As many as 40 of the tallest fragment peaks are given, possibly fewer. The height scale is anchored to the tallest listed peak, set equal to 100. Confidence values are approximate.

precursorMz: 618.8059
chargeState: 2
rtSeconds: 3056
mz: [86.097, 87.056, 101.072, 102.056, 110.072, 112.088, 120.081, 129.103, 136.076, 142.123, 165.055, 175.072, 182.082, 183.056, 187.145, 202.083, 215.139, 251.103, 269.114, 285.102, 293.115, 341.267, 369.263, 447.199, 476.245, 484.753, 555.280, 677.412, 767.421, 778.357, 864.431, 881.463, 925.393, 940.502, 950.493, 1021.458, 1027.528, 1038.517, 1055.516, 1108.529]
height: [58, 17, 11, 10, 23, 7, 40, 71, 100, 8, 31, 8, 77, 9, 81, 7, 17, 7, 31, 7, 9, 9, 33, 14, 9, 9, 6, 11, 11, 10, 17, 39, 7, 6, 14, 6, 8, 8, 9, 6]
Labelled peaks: 182.082 = y1 +Y, 269.114 = y2 +S, 767.421 = b6, 881.463 = b7 +N, 484.753 = b8 2+ +S, 1055.516 = b9 +S, 251.103 = y2-H2O, 864.431 = b7-NH3, 950.493 = b8-H2O, 476.245 = b8-NH3 2+, 1027.528 = a9, 175.072 = int SS, 202.083 = int NS, 87.056 = imm. N, 112.088 = imm. R-NH3, 120.081 = imm. F, 136.076 = imm. Y
Match: KTRFSFNSSY [high]
Modified residues: none
Molecular formula: C56H81N15O17
Monoisotopic mass: 1235.5935 Da
Intensity explained: 48%
Backbone bonds with an ion: 4 of 9
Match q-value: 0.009
Taxon: Homo sapiens
Measured neutral mass: 1235.597 Da
Residues the ladder does not order: K1-F6

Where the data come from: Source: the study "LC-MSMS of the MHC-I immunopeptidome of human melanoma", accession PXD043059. The origin of the sample is Homo sapiens. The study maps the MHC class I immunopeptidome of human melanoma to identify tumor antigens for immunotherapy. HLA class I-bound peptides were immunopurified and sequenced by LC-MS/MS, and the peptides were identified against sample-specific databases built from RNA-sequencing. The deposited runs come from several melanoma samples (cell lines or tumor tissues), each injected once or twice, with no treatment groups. Recorded for this sample: extract: MHC class I immunoprecipitated peptides. Note that the peptides were measured with no protease digestion. Mass spectrometer: orbitrap.